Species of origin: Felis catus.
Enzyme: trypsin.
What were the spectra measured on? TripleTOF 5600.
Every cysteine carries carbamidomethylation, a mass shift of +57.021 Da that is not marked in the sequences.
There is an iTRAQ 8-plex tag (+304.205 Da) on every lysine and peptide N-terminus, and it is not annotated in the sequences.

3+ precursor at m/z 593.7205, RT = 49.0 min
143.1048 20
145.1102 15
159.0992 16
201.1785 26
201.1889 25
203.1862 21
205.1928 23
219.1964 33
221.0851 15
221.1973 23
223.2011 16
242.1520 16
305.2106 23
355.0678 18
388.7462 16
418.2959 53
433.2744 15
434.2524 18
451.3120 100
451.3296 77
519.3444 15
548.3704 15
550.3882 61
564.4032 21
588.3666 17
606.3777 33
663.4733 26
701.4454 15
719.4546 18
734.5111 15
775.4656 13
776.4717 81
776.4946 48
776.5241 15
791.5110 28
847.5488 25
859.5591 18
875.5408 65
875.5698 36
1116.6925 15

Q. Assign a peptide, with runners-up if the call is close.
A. LTSLGVIGALVK [99%]

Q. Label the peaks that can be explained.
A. IGA internal (242.1520), intact tag (305.2106), b1 (418.2959), y1 (451.3120), b2 (519.3444), y2 (550.3882), b3-H2O (588.3666), b3 (606.3777), y3 (663.4733), b4-H2O (701.4454), b4 (719.4546), y4 (734.5111), b5 (776.4717), b6 (875.5408), b9 (1116.6925)

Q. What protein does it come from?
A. CCR4-NOT transcription complex subunit 9 (CNOT9, A0ABI7YQB0), residues 137 to 148.